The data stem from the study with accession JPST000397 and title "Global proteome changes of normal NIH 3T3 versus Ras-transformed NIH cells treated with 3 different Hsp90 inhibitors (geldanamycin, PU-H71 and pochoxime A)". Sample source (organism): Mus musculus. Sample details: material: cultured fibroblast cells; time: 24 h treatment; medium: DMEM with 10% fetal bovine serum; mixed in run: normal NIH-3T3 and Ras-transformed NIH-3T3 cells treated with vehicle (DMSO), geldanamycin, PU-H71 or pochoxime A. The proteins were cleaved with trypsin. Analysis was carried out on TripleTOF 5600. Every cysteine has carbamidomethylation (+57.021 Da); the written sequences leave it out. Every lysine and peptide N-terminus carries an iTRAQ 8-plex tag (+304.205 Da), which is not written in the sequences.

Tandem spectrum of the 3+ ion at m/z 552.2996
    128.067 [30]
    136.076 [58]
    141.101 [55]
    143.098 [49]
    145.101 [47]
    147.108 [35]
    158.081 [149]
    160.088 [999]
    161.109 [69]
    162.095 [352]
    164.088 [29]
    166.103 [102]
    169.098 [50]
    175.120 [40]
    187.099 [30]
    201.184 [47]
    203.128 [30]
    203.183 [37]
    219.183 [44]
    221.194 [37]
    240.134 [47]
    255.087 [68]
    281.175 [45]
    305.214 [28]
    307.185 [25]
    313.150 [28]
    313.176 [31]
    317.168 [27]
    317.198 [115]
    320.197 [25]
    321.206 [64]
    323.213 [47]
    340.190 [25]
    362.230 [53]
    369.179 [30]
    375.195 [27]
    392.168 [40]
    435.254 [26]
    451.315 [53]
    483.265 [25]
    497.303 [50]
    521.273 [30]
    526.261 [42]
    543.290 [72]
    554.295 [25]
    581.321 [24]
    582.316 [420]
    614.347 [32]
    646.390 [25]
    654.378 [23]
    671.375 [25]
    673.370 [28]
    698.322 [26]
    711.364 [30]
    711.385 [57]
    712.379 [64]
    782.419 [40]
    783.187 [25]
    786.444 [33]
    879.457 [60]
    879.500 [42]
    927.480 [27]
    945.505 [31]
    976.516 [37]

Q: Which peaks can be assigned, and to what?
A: {"175.120": "y1 +R", "375.195": "y3 +AE", "543.290": "y5 +PA", "711.385": "y7 +PA", "782.419": "y8 +A", "879.457": "y9 +P", "976.516": "y10 +P", "362.230": "b1 +G", "582.316": "b3 +YG", "526.261": "y5-NH3", "497.303": "a2", "240.134": "internal-APA", "136.076": "imm Y"}

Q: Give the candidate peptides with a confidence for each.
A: GYGPPPAPAPAAER, probability 0.99

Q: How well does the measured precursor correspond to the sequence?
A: A theoretical m/z of 552.3000 puts the error at -0.7 ppm.